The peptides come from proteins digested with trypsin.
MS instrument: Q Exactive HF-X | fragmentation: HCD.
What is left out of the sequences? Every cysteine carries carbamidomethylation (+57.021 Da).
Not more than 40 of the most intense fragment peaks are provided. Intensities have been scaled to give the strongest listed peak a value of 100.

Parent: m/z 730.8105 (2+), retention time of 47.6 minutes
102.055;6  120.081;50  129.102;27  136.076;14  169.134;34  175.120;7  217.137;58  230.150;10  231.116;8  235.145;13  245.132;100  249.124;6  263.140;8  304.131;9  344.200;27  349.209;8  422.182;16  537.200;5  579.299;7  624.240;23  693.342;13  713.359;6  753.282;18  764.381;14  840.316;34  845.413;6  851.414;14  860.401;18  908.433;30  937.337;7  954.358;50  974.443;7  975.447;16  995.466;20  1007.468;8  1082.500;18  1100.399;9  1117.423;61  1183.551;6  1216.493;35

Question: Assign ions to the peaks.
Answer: [(245.132, "b2"), (1117.423, "y9"), (217.137, "a2"), (954.358, "y8"), (1216.493, "y10"), (840.316, "y7"), (344.200, "b3"), (624.240, "y5"), (753.282, "y6"), (422.182, "y3"), (136.076, "immonium Y"), (235.145, "int VY-CO"), (1100.399, "y9-NH3"), (231.116, "int MV"), (263.140, "int VY"), (937.337, "y8-NH3"), (175.120, "y1"), (102.055, "immonium E")]

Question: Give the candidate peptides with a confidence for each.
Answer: LMVYNSESDSCR
Match confidence: near certain

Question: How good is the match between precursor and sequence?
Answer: Against the calculated m/z of 730.8109, the error is -0.5 ppm.

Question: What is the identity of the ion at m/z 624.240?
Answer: The peak at m/z 624.240 belongs to y5, i.e. the last 5 residues (SDSCR), charge 1+.

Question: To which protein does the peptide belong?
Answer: Golgi reassembly-stacking protein 1 (Gorasp1, Q91X51), residues 162 to 173.

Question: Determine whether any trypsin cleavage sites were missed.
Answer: No missed cleavages.